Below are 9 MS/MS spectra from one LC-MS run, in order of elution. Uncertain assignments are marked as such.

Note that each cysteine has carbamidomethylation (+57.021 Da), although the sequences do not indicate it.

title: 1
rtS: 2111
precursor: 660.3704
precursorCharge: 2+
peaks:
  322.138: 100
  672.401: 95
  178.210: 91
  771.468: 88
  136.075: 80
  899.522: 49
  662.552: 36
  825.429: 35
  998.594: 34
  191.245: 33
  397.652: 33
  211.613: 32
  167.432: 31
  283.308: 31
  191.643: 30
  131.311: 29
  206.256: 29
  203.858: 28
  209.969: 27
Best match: TGYVQVGGLQVAK
Certainty: probable
Chemical formula: C59H98N16O18; Monoisotopic mass: 1318.7245 Da; Error: +1.3 ppm; Explained intensity: 49%
Explained peaks:
* 136.075 = imm Y
* 322.138 = b3
* 672.401 = y7
* 771.468 = y8
* 899.522 = y9
* 998.594 = y10

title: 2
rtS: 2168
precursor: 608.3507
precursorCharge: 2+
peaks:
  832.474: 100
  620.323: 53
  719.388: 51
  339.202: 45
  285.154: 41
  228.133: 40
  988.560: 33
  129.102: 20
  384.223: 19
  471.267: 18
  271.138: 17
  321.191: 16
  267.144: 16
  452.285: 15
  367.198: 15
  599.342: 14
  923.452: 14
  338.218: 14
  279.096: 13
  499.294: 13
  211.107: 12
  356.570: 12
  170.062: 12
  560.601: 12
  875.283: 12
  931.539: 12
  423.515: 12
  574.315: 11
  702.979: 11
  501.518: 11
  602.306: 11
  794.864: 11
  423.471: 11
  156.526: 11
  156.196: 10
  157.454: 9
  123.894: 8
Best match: LNGVLVSVETGK
Certainty: probable
Chemical formula: C53H94N14O18; Monoisotopic mass: 1214.6871 Da; Error: -0.2 ppm; Explained intensity: 60%
Explained peaks:
* 129.102 = y1-H2O
* 211.107 = b2-NH3
* 228.133 = b2
* 267.144 = b3-H2O
* 271.138 = int. NGV
* 285.154 = b3
* 367.198 = b4-NH3
* 384.223 = b4
* 599.342 = precursor-H2O^2+
* 602.306 = y6-H2O
* 620.323 = y6
* 719.388 = y7
* 832.474 = y8
* 931.539 = y9
* 988.560 = y10

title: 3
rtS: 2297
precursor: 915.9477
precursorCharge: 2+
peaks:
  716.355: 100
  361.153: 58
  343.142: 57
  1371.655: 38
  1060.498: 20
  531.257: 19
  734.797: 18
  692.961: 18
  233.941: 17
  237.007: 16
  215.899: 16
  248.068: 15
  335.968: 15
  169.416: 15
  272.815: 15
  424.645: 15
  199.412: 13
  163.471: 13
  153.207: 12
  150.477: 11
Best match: CSIVAIQEVDPQETNK
Certainty: probable
Chemical formula: C76H127N21O29S; Monoisotopic mass: 1829.8829 Da; Error: -1.1 ppm; Explained intensity: 50%
Explained peaks:
* 248.068 = b2
* 343.142 = b3-H2O
* 361.153 = b3
* 531.257 = b5
* 716.355 = y6

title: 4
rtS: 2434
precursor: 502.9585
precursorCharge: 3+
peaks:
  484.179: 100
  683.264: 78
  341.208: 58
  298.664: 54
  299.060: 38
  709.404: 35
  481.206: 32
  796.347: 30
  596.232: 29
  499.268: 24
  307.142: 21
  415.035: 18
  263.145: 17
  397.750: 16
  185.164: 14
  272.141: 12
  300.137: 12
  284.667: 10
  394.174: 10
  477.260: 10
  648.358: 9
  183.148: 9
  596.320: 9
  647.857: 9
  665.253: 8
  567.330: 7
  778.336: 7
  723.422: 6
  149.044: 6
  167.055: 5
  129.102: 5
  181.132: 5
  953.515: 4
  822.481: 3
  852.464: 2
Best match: IVDLLTEHAAAVVR
Certainty: probable
Chemical formula: C67H115N19O20; Monoisotopic mass: 1505.8566 Da; Error: -1.9 ppm; Explained intensity: 8%
Explained peaks:
* 185.164 = a2
* 477.260 = y9^2+
* 647.857 = y12^2+
* 648.358 = y12^2+ 13C
* 723.422 = y7
* 852.464 = y8
* 953.515 = y9

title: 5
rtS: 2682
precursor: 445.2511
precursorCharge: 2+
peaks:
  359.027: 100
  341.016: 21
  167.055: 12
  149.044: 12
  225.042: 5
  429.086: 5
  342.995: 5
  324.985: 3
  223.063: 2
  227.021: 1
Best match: QMDRVLK
Certainty: possible
Explained peaks: no assignments

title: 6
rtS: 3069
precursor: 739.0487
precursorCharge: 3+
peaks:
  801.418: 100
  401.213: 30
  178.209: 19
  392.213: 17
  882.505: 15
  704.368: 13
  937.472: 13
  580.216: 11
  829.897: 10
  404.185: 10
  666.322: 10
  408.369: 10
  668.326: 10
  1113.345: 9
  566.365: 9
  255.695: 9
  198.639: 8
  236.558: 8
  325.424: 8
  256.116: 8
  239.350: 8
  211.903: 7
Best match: ALAGLANGTLVCCLPGSTNAVR
Certainty: possible
Explained peaks:
* 392.213 = y8-H2O^2+
* 401.213 = y8^2+
* 704.368 = y7
* 801.418 = y8
* 882.505 = b10

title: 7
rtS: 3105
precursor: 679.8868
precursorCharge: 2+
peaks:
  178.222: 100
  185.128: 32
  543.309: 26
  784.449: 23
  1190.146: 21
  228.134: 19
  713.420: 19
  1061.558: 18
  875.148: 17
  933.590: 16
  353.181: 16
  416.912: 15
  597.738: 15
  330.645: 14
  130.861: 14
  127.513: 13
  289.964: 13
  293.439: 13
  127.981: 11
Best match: ALLNYAGLPADLK
Certainty: probable
Chemical formula: C63H103N15O18; Monoisotopic mass: 1357.7606 Da; Error: -1.1 ppm; Explained intensity: 29%
Explained peaks:
* 185.128 = b2
* 543.309 = y5
* 713.420 = y7
* 784.449 = y8
* 1061.558 = y10

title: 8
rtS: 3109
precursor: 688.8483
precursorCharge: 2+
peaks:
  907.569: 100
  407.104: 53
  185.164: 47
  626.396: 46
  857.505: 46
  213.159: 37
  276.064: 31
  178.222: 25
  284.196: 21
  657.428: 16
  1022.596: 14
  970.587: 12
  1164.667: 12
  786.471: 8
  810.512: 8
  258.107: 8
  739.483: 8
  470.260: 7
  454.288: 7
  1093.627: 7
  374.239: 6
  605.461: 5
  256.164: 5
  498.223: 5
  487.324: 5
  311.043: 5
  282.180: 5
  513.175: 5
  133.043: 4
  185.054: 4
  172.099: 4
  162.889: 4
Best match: CDMIAEGIIGAVK
Certainty: confident
Chemical formula: C58H101N15O19S2; Monoisotopic mass: 1375.6840 Da; Error: -1.4 ppm; Explained intensity: 33%
Explained peaks:
* 133.043 = a1
* 258.107 = int. AEG
* 276.064 = b2
* 374.239 = y4
* 407.104 = b3
* 487.324 = y5
* 657.428 = y7
* 786.471 = y8
* 857.505 = y9
* 970.587 = y10
Further peaks fit a co-eluting peptide: VIAADPAIPQLLR, 2+, precursor 688.92. Ions: b2 213.159, b3 284.196, b5 470.260, y5 626.396, y6 739.483, y7 810.512, y8 907.569, y9 1022.596, y10 1093.627, y11 1164.667

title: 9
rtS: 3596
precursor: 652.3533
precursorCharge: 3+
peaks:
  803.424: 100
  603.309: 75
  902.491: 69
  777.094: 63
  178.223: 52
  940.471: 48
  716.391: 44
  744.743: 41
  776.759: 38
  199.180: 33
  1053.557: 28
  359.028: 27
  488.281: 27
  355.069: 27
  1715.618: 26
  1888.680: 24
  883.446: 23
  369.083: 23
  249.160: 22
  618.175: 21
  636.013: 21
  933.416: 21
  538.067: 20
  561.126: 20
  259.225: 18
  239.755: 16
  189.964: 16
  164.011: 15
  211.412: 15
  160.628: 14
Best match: LIGADGEQVGIVSIDEALR
Certainty: probable
Chemical formula: C84H143N23O30; Monoisotopic mass: 1954.0371 Da; Error: +0.5 ppm; Explained intensity: 45%
Explained peaks:
* 199.180 = a2
* 488.281 = y4
* 603.309 = y5
* 716.391 = y6
* 803.424 = y7
* 883.446 = b9
* 902.491 = y8
* 940.471 = b10
* 1053.557 = b11

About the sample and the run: Proteins were cut into peptides with trypsin. Note that the data were acquired on Orbitrap Fusion Lumos with HCD fragmentation.